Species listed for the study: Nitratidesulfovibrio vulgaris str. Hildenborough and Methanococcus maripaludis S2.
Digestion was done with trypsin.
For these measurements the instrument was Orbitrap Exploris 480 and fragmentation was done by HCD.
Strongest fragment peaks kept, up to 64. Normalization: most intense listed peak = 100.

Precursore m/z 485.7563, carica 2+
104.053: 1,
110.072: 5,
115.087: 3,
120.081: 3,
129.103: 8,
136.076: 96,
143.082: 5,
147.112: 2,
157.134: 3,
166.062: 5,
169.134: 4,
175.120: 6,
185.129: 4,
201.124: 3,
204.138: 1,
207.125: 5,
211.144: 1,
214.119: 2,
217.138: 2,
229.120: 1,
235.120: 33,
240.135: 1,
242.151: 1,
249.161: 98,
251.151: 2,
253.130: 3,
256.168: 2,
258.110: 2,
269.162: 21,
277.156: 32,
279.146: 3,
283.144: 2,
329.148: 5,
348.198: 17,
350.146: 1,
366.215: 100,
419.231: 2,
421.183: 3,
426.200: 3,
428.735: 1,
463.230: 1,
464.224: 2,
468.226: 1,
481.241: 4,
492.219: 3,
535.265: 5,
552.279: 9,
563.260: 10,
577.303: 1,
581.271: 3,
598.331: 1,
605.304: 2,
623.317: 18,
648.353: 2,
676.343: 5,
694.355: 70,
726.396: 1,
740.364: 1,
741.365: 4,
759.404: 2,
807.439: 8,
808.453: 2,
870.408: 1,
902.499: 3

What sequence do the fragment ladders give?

Charge 2+ and m/z 485.7563 put the neutral mass of the precursor at 969.498 Da.

y series | from C-terminus | start H2O + H+ (19.018):
y2 269.162: +250.144 = a gap consistent with H + L/I
y3 366.215: +97.053 = P
y4 481.241: +115.026 = D
y5 552.279: +71.038 = A
y6 623.317: +71.038 = A
y7 694.355: +71.038 = A
y8 807.439: +113.084 = L/I
Last y -> MH+ (whole peptide): 163.07 = Y

b fragments, read from the N-terminus, starting with one proton (1.007):
b2 277.156: +276.149 = a gap consistent with L/I + Y
b4 419.231: +142.075 = possibly A + A

These steps get as far as YLAAADP<gap 250.144>, leaving the gaps open. L is written for L/I.

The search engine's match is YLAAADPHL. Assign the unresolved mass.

HL weighs 250.143, for the gap of 250.144.
The whole peptide comes to 969.492 Da, against 969.498 measured.

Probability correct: 0.99
Assigned peaks:
y3 366.22
a2 249.16
immonium Y 136.08
y7 694.36
internal PH 235.12
b2 277.16
y2 269.16
y6 623.32
y5 552.28
y8 807.44
y7-H2O 676.34
internal AA 143.08
immonium H 110.07
internal PH-CO 207.13
internal AAAD 329.15
y4 481.24
internal LA 185.13
internal LA-CO 157.13
internal AA-CO 115.09
internal ADPH 421.18
b4 419.23
y2-H2O 251.15
internal LAA 256.17
internal AAA 214.12
internal AAD 258.11
internal DPH 350.15
y4-H2O 463.23